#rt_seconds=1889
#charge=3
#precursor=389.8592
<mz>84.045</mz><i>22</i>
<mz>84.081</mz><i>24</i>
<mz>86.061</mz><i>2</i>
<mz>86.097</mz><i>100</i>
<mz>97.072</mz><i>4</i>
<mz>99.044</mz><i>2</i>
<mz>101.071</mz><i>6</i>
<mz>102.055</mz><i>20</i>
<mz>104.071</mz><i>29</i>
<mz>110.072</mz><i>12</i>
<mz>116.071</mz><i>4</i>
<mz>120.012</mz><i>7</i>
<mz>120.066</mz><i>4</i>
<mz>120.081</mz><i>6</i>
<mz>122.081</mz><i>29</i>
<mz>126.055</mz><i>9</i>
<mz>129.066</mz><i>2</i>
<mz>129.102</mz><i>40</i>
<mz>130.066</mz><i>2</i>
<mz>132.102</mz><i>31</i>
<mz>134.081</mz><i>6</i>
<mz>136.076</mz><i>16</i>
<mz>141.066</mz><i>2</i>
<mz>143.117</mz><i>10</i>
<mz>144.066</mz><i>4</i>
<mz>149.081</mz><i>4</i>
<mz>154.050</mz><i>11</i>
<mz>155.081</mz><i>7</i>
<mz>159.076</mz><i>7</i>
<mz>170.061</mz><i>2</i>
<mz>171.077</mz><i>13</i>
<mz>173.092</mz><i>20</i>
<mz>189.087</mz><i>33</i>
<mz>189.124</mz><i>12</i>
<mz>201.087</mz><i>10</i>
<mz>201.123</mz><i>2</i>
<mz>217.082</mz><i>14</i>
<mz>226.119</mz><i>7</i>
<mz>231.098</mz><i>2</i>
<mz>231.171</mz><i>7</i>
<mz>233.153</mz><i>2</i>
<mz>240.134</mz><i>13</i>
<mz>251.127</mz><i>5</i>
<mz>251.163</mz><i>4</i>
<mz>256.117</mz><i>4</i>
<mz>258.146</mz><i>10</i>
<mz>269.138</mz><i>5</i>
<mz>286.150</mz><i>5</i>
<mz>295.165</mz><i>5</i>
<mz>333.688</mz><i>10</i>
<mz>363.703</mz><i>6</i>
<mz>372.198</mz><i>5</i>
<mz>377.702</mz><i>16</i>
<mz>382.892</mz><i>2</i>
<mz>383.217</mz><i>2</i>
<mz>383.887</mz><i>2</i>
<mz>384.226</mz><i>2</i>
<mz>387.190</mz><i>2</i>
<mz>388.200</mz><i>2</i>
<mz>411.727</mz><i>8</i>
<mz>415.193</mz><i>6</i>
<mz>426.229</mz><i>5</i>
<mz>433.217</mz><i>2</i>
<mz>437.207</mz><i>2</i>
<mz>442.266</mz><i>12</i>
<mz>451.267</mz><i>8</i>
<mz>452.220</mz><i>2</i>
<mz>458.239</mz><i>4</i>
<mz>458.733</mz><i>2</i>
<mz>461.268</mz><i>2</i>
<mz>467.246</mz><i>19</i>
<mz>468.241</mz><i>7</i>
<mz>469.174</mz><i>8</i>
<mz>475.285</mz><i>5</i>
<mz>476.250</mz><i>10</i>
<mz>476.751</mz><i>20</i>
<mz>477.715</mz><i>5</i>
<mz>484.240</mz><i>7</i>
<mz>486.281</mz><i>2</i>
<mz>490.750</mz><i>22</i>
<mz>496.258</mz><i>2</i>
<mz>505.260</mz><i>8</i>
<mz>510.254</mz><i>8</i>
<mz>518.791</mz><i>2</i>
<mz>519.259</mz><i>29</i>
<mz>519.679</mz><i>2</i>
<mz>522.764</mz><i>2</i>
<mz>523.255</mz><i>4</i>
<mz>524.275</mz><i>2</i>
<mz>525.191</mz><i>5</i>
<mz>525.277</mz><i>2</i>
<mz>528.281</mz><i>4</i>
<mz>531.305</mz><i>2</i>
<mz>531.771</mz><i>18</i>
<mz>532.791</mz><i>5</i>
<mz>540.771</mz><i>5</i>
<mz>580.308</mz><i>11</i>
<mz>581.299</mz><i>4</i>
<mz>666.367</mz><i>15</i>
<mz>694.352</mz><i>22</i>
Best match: SEEKNERYL 99%
Molecular formula: C49H78N14O19 | Calculated monoisotopic mass: 1166.5568 Da | Bonds covered: 8 of 8 | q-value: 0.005 | Protein: Rho guanine nucleotide exchange factor 7 (ARHGEF7, Q14155) | Observed mass: 1166.556 Da
Assigned peaks:
y1	132.10
y2	295.17
y3	451.27
y4	580.31
y5	694.35
y6++	411.73
y7++	476.25
y8++	540.77
b2	217.08
b7++	437.21
y7-H2O++	467.25
a2	189.09
int EEK	387.19
Imm-E-H2O	84.05
Imm-K-NH3	84.08
Imm-L/I	86.10
Imm-E	102.06
Imm-Y	136.08

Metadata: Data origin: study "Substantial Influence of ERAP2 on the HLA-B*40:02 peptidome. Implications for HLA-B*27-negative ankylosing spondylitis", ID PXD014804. The sample was sourced from Homo sapiens. Recorded for this sample: strain: HMy2.C1R transfected with HLA-B*40:02; material: B lymphoblastoid cells; extract: HLA class I-bound peptides (W6/32 immunoaffinity, acid elution). Sample preparation did not include digestion with a protease. The instrument in this experiment was Q Exactive; ions were fragmented by HCD.